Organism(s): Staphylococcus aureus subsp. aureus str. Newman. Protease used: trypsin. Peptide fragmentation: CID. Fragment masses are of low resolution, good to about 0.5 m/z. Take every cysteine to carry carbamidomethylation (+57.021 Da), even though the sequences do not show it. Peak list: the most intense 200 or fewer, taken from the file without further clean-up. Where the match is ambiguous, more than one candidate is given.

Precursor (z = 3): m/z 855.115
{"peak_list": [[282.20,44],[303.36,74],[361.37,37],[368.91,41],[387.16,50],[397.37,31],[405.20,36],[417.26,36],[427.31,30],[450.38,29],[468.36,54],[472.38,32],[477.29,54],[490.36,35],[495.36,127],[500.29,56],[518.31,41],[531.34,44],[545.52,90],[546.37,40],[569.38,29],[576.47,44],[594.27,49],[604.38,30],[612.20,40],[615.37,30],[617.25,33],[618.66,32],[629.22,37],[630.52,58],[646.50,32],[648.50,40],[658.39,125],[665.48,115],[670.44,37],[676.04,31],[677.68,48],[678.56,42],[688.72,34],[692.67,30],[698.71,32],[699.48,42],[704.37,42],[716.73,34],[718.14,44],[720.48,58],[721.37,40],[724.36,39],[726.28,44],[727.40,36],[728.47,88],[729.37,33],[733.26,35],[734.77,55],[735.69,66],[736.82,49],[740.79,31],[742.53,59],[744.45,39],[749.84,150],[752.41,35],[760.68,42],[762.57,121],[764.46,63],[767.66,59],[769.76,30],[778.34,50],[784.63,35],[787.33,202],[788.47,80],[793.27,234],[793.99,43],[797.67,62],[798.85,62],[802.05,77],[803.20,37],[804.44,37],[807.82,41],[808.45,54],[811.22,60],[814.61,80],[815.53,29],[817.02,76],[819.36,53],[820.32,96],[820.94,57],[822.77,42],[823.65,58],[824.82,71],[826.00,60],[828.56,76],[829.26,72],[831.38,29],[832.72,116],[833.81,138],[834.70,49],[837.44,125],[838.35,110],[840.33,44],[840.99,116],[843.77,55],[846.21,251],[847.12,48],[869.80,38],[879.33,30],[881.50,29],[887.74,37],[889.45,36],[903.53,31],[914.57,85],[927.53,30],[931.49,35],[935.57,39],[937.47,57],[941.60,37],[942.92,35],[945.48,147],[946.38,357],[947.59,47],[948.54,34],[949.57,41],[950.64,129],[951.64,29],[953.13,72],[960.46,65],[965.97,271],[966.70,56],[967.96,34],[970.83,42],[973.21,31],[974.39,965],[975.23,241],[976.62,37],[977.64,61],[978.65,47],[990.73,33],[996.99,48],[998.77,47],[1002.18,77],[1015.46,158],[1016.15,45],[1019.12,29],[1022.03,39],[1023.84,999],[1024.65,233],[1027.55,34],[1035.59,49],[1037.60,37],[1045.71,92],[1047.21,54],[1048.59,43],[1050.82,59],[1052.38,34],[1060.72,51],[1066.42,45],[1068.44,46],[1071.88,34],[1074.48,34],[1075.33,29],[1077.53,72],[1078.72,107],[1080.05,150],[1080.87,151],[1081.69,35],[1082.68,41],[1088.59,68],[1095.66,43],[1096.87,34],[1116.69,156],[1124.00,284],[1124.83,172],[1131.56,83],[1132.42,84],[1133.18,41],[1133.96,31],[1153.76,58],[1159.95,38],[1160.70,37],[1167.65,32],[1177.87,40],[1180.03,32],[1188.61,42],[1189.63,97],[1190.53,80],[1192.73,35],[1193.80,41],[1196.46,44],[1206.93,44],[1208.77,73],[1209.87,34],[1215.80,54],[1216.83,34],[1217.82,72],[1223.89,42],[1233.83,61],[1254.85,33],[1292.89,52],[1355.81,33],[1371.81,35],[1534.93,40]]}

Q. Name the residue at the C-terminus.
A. Arginine, symbol R.

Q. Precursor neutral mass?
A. Subtract 1.00728 from the m/z and multiply the result by 3: 2562.323 Da.

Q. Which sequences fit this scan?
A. GEMSIVGPRPALYNQYELIEKR
Conf.: 0.99
Also possible: none found

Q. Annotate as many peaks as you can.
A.
mz,ion
405.20,b4
518.31,b5
545.52,y4
546.37,y4 13C
617.25,b6
658.39,y5
749.84,y19+++
787.33,y6 or y20-H2O+++
793.27,y20+++
927.53,b9
945.48,y15++
950.64,y7
951.64,y7 13C
974.39,y16++
1023.84,y17++
1078.72,y8
1080.05,y18++
1095.66,b11
1124.00,y19++
1131.56,b20++
1189.63,y20++
1192.73,y9
1208.77,b12
1209.87,b12 13C
1355.81,y10
1371.81,b13

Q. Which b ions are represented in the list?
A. b4, b5, b6, b9, b11, b12, b13 and b20.

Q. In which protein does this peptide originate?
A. Capsular polysaccharide biosynthesis protein CapM (capM, A0A0H3K671), residues 100 to 121.

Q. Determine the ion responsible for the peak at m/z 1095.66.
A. That's b11 at m/z 1095.66, in other words the first 11 residues (GEMSIVGPRPA), charge 1+.